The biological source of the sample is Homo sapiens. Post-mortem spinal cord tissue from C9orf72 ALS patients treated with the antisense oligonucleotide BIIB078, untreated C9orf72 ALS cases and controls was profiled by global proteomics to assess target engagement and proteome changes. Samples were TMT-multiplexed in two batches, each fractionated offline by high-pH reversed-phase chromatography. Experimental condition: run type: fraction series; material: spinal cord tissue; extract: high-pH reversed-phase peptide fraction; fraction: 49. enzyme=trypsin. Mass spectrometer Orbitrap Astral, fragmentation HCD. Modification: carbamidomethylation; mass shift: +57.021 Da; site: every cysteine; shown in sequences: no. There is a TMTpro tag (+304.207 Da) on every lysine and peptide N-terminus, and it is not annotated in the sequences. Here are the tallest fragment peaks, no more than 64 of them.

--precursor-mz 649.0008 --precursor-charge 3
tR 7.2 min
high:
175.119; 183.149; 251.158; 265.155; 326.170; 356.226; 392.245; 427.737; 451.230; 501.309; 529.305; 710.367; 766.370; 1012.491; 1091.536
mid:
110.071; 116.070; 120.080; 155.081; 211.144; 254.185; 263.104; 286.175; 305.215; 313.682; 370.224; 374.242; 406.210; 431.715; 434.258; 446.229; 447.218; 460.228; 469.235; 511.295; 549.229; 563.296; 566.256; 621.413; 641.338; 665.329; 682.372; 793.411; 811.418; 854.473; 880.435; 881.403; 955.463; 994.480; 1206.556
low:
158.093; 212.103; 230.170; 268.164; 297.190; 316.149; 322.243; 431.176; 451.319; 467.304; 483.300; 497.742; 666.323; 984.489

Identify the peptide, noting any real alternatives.
SHPLDPIDTVDFER (prob. 99%)

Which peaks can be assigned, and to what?
- 110.071: imm H
- 120.080: imm F
- 158.093: y_1-NH3
- 175.119: y_1
- 183.149: int(PL-CO)
- 211.144: int(PL)
- 263.104: int(DF)
- 265.155: b_2++
- 305.215: tag ion
- 313.682: b_3++
- 316.149: int(DTV)
- 326.170: int(PLD)
- 370.224: b_4++
- 392.245: b_1
- 427.737: b_5++
- 431.176: int(DTVD)
- 451.230: y_3
- 497.742: y_8++
- 501.309: a_2
- 511.295: b_2-H2O
- 529.305: b_2
- 549.229: y_4-NH3
- 566.256: y_4
- 665.329: y_5
- 766.370: y_6
- 854.473: b_5
- 881.403: y_7
- 994.480: y_8
- 1091.536: y_9
- 1206.556: y_10